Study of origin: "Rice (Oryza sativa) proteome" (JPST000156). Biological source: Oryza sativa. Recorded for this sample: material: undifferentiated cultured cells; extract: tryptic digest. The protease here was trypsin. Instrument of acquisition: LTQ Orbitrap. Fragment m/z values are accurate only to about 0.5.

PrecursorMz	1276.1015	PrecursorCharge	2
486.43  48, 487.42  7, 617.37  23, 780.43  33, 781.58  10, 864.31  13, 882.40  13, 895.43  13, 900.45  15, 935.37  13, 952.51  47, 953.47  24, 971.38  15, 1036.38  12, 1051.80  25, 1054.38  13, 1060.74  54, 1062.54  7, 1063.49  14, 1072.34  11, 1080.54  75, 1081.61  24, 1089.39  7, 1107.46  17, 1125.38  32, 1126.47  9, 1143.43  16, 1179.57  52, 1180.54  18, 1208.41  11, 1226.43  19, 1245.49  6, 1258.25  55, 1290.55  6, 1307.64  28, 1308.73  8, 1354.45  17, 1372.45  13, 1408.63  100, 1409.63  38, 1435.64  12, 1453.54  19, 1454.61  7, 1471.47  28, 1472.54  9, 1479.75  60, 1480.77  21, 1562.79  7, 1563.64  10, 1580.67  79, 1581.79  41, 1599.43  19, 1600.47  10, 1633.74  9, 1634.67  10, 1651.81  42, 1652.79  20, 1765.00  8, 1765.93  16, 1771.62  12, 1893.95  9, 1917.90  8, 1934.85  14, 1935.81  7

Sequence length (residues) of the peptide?
Peptide length = 24 residues.

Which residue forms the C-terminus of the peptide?
Arginine (R)

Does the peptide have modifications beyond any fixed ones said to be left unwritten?
No modifications to list.

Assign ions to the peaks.
y4 at 486.43; y5 +M at 617.37; y6 +Y at 780.43; y7 +D at 895.43; y8 +G at 952.51; y9 +Q at 1080.54; y10 +V at 1179.57; y11 +Q at 1307.64; y12 +T at 1408.63; y13 +A at 1479.75; y14 +T at 1580.67; y15 +A at 1651.81; y16 +L at 1765.00; y17 +E at 1893.95; y19(2+) +PE at 1060.74; b9 at 900.45; b10 +A at 971.38; b11 +T at 1072.34; b12 +A at 1143.43; b19 at 1934.85; y8-NH3 at 935.37; y9-H2O at 1062.54; y9-NH3 at 1063.49; y11-NH3 at 1290.55; y14-H2O at 1562.79; y15-H2O at 1633.74; b9-H2O at 882.40; b11-H2O at 1054.38; b19-NH3 at 1917.90; y4 M+1 at 487.42; y6 M+1 at 781.58; y9 M+1 at 1081.61; y10 M+1 at 1180.54; y11 M+1 at 1308.73; y12 M+1 at 1409.63; y13 M+1 at 1480.77; y14 M+1 at 1581.79; y15 M+1 at 1652.79; b19 M+1 at 1935.81

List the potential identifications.
AGDSTPEELATATQVQGDYMPITR
How sure: high, 99%

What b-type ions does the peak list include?
b9, b10, b11, b12 and b19.

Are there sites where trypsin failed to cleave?
It has none.

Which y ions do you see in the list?
y4, y5, y6, y7, y8, y9, y10, y11, y12, y13, y14, y15, y16, y17 and y19.